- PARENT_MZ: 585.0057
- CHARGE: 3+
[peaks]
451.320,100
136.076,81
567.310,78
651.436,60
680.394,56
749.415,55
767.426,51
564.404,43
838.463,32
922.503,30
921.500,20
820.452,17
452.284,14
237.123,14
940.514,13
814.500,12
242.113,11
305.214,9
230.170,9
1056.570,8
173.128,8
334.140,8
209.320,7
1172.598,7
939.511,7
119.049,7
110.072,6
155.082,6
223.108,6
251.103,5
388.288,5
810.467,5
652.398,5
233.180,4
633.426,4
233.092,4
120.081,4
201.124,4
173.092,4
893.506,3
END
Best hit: [+304.2071]-FDISATYSLK[+304.2071] 99%
Chemical formula: C69[13C]14H131N13[15N]4O23
Monoisotopic mass: 1751.9955 Da
Precursor error: -0.1 ppm
Intensity explained: 84%
Cleavages seen: 9 of 9
Species: Python bivittatus
Order not fixed by the main ion series: none
Fragment ions: 451.320 [y1], 564.404 [y2], 651.436 [y3], 814.500 [y4], 452.284 [b1], 567.310 [b2], 680.394 [b3], 767.426 [b4], 838.463 [b5], 939.511 [b6], 633.426 [y3-H2O], 749.415 [b4-H2O], 820.452 [b5-H2O], 921.500 [b6-H2O], 652.398 [a3], 810.467 [a5], 155.082 [int AT-H2O], 173.092 [int AT], 173.128 [int IS-CO], 201.124 [int IS], 223.108 [int YS-CO], 233.092 [int YS-H2O], 251.103 [int YS], 120.081 [immonium F], 136.076 [immonium Y], 305.214 [whole tag]

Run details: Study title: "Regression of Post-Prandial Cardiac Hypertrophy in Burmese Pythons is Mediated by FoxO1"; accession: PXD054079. The material is from Python bivittatus. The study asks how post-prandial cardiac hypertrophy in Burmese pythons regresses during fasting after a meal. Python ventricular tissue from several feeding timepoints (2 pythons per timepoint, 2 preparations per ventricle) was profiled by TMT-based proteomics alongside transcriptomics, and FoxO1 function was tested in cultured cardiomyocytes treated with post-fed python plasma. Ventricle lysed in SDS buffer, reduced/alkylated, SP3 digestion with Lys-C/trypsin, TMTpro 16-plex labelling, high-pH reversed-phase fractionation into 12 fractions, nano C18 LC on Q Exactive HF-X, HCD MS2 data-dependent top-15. Sample details: material: heart ventricle tissue; mixed: pooled feeding timepoints (TMT multiplex). Digestion of the proteins employed trypsin. Analysis was carried out on Q Exactive HF-X. Multiply charged fragments may be listed at their singly charged m/z, since the data were charge-deconvoluted.